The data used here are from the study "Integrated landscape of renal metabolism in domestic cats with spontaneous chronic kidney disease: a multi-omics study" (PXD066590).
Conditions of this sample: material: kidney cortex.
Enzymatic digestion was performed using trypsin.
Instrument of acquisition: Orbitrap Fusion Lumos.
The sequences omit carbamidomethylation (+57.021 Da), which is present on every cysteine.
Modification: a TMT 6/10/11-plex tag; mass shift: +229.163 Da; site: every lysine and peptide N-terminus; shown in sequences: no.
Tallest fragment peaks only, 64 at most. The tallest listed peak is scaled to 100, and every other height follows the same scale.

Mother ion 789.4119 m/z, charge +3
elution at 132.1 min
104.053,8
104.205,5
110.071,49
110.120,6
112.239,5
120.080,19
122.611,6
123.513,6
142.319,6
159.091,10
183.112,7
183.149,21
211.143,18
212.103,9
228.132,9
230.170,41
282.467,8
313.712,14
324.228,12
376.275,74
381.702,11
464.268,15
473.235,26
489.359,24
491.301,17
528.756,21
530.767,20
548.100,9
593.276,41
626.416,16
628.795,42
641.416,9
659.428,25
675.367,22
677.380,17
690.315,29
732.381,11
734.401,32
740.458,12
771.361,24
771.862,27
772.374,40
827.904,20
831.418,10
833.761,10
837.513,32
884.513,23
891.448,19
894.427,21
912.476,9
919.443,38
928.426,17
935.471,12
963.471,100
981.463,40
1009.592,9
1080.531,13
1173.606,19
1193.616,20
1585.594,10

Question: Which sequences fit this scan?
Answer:
#1 FSPNSSNPIIVSCGWDK [0.99]

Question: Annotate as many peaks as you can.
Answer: y1 +K = 376.275; y2 +D = 491.301; y3 +W = 677.380; y4 +G = 734.401; y5 +C = 894.427; y6 +S = 981.463; y7 +V = 1080.531; y8 +I = 1193.616; b2 +FS = 464.268; b4 +PN = 675.367; b7 +SSN = 963.471; b9 +PI = 1173.606; b6-18 = 831.418; a7 = 935.471; internal PII = 324.228; imm(F) = 120.080; imm(W) = 159.091; cleaved tag = 230.170